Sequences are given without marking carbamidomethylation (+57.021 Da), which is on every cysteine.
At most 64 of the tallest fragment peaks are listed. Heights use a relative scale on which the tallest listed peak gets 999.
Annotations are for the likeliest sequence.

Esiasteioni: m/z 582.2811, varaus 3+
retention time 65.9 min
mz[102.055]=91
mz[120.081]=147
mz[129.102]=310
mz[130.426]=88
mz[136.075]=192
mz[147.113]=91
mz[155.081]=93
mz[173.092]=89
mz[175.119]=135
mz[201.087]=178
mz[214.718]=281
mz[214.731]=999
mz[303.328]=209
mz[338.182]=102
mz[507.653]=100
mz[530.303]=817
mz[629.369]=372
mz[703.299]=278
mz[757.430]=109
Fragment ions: 102.055 (immonium E), 173.092 (a2), 175.119 (y1), 201.087 (b2), 530.303 (y5), 629.369 (y6), 757.430 (y7)
Candidate peptides:
1. AEIEGNMGDAQVGVQAR, 0.90
Modified residues: none
Formula: C70H117N23O27S
Protein match: Protein RecA (recA, B9L7U2)
Order taken from the database: A1-E2, I3-A10, G13-A16

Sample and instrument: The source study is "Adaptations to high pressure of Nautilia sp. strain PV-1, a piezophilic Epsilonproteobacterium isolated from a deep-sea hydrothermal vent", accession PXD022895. Species sampled: Nautilia sp. PV-1. The study examines how hydrostatic pressure affects protein expression in a piezophilic, thermophilic, chemolithoautotrophic deep-sea vent bacterium. Cells were grown in a high-pressure continuous culture at high pressure (20 MPa) and low pressure, and in low-pressure batch culture, and compared by label-free spectral-counting proteomics with two biological and two technical replicates. The sample: strain: PV-1; material: cells; genome: NZ_CP026530. Proteins were cut into peptides with trypsin. Instrument used: Q Exactive HF.